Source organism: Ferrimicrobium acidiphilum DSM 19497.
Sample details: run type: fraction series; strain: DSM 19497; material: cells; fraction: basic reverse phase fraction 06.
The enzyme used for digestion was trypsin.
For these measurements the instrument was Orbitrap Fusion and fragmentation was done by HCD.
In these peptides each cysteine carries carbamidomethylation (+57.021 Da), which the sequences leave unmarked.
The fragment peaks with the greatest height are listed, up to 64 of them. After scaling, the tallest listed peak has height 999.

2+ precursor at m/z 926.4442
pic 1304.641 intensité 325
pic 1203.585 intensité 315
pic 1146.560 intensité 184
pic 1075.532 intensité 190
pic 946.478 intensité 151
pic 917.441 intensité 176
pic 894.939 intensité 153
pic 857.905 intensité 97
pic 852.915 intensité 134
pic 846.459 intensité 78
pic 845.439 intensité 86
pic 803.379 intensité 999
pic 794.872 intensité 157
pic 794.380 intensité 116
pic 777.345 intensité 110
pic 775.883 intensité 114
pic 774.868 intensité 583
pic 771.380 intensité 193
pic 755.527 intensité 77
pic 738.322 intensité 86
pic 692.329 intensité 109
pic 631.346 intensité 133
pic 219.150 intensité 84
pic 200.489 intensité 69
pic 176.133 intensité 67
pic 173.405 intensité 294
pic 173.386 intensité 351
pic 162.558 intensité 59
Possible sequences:
1) FVGPM[Oxidation]TGAETDVVDEIR (confidence 99%)
PTMs: oxidation on M5
Precursor error: +1.0 ppm
Matched intensity: 70%
Protein: Arsenical pump-driving ATPase (arsA3, A0A0D8FSW4)
Protein's organism: Ferrimicrobium acidiphilum
Neutral mass: 1850.874 Da
Labelled peaks: 219.150 [a2] | 631.346 [y5] | 771.380 [y15-64^2] | 774.868 [y14^2] | 794.380 [y15-18^2] | 794.872 [y15-17^2] | 803.379 [y15^2] | 845.439 [y7] | 852.915 [y16^2] | 917.441 [precursor-18^2] | 946.478 [y8] | 1075.532 [y9] | 1146.560 [y10] | 1203.585 [y11] | 1304.641 [y12]